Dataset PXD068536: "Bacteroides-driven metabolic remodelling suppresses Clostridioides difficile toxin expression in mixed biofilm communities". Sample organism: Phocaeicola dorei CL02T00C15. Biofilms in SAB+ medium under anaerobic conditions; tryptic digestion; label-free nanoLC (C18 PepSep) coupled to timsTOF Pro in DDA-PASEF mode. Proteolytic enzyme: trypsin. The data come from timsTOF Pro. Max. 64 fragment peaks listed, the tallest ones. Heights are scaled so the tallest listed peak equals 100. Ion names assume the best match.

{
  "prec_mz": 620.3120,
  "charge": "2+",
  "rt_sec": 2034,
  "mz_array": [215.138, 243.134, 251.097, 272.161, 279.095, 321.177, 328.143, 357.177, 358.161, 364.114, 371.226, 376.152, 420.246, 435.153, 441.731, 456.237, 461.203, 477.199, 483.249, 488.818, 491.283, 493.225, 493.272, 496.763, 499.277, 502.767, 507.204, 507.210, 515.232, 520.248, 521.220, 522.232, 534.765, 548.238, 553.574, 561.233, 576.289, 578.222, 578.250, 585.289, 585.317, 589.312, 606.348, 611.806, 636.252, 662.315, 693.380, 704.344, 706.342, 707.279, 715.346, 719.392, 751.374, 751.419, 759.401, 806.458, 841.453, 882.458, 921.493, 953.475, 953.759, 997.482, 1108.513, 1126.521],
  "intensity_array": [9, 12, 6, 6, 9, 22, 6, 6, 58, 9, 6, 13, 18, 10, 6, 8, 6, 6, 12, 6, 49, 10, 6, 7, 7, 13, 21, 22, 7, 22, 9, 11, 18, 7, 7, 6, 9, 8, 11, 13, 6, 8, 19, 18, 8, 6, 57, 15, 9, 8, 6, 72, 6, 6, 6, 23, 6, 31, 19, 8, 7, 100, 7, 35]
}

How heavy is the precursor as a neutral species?
1238.609 Da = 2 × (m/z − 1.00728).

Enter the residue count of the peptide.
A total of 11 residues.

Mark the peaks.
321.177 y3
420.246 y4
491.283 y5
719.392 y7
882.458 y8
441.731 y8^2+
997.482 y9
1126.521 y10
243.134 b2
358.161 b3
521.220 b4
1108.513 y10-H2O
215.138 a2
279.095 int. DY
507.210 int. EDYV

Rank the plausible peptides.
IEDYVEAVSSK
Probability correct: 0.99